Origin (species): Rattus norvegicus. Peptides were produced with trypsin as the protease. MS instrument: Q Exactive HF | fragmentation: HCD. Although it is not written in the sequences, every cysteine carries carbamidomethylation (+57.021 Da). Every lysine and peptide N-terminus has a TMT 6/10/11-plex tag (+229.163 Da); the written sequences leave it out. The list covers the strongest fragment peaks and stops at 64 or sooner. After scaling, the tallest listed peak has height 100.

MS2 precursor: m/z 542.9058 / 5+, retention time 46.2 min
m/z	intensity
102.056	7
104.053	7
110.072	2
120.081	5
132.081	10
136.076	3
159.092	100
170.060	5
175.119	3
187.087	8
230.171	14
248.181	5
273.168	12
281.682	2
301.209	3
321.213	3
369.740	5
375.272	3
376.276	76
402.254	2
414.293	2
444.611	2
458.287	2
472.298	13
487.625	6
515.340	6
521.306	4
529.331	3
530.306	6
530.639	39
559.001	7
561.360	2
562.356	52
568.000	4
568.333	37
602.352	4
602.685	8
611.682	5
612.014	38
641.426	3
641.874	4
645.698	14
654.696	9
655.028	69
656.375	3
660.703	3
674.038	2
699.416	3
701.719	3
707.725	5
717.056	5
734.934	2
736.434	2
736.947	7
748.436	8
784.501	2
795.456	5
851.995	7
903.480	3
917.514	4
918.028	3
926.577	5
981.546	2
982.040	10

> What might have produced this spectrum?
KEEEKEELMEWWK
Confidence in the match: 99%

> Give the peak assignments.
[(376.28, "y1"), (562.36, "y2"), (281.68, "y2²⁺"), (748.44, "y3"), (444.61, "b5³⁺"), (487.63, "b6³⁺"), (795.46, "b7²⁺"), (530.64, "b7³⁺"), (852.00, "b8²⁺"), (568.33, "b8³⁺"), (917.51, "b9²⁺"), (612.01, "b9³⁺"), (982.04, "b10²⁺"), (655.03, "b10³⁺"), (717.06, "b11³⁺"), (273.17, "y2-NH3²⁺"), (102.06, "imm. E"), (104.05, "imm. M"), (159.09, "imm. W"), (230.17, "cleaved tag")]

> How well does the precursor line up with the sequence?
Theory gives m/z 542.9045; the error is then +2.5 ppm.

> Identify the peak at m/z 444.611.
What appears at m/z 444.611 is b5³⁺, namely the first 5 residues (KEEEK), charge 3+.

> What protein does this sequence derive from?
Carboxypeptidase E (Cpe, P15087), residues 456 to 468.